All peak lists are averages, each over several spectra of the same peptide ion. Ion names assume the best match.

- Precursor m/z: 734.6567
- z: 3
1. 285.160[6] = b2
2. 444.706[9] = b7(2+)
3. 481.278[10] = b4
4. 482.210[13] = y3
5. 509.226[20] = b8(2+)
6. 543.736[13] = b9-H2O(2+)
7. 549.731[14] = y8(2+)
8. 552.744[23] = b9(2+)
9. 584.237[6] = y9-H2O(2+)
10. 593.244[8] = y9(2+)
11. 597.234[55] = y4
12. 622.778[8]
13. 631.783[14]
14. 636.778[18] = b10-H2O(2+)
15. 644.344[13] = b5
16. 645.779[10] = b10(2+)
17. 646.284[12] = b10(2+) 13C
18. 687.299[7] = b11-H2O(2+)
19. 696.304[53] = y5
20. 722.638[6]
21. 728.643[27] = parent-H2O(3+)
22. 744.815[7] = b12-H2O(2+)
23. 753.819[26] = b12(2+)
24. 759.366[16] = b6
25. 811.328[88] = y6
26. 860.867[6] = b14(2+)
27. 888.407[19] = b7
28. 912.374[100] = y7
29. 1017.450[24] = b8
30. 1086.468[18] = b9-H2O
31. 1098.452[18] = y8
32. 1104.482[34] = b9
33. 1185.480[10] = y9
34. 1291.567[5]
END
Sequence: QRPVYDEESWTDVDFC[Carbamidomethyl]R
Reliability: firm
Modified residues: carbamidomethylation on C16 | Monoisotopic mass: 2200.9484 Da | Share of listed intensity explained: 95% | Backbone bonds with an ion: 12 of 16 | Protein: Dihydroflavonol 4-reductase (A1, P51108) | Residues whose order the peaks leave open: Q1-R2, P3-V4, F15-R17

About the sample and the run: Sample from Zea mays. Peptide fragmentation: CID.